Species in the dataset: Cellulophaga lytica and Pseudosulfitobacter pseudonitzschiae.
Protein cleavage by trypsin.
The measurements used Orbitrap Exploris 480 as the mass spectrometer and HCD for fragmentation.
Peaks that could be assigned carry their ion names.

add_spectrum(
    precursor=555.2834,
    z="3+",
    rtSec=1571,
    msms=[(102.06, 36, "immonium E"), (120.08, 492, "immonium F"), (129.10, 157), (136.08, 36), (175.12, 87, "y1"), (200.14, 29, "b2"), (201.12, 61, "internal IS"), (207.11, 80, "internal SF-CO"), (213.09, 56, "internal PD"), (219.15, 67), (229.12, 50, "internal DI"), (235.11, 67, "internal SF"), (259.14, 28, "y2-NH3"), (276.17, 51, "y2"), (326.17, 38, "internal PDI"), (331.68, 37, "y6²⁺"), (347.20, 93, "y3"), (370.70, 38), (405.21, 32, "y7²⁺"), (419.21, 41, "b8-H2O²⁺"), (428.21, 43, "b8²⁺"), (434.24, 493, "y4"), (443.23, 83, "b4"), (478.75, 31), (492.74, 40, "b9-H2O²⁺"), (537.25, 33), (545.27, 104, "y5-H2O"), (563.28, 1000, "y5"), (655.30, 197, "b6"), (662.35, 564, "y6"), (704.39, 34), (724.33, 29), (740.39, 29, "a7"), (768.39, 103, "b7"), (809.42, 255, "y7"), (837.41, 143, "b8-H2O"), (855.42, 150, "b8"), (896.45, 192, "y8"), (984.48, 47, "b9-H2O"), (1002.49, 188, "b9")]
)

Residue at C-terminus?
R = arginine.

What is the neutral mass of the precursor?
Computed: 1662.828 Da. Method: (m/z − 1.00728) × 3.

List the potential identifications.
1. AKNEPDISFVESATR	98%

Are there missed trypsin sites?
Yes; the enzyme missed 1, after K2.

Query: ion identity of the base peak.
The signal at m/z 563.28 is annotated y5: the last 5 residues (ESATR), charge 1+.